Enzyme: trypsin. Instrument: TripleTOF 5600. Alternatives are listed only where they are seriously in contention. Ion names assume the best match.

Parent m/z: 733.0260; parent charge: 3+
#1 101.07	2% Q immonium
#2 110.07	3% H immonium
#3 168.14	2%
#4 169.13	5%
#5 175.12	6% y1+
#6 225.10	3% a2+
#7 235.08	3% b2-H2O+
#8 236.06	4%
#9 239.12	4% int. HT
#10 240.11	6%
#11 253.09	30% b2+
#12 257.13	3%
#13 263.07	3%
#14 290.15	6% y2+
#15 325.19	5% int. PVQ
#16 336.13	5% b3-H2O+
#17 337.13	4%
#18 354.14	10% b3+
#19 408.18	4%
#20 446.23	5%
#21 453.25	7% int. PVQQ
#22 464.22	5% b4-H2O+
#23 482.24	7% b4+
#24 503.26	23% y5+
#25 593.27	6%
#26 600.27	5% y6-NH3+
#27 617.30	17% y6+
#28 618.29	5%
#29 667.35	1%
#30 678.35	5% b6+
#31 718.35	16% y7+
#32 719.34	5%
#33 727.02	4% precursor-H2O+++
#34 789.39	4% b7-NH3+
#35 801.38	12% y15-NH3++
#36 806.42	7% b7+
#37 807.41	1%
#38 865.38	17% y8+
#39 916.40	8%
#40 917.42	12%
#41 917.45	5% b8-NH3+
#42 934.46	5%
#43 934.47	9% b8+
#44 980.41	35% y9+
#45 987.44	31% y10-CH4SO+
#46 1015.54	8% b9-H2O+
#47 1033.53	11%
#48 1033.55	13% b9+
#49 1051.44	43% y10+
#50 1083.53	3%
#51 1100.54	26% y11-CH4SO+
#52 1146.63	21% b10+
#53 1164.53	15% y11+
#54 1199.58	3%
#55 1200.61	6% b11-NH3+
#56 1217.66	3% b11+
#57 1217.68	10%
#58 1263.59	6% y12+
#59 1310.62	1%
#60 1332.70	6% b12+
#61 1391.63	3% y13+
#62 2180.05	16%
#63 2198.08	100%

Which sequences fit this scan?
DHTKPVQQVLADM(+15.99)TNGGVDR - near certain

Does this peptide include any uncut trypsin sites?
Zero.

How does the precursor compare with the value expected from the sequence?
Error in ppm: -1.4 (calculated m/z 733.0271).

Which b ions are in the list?
b2, b3, b4, b6, b7, b8, b9, b10, b11 and b12.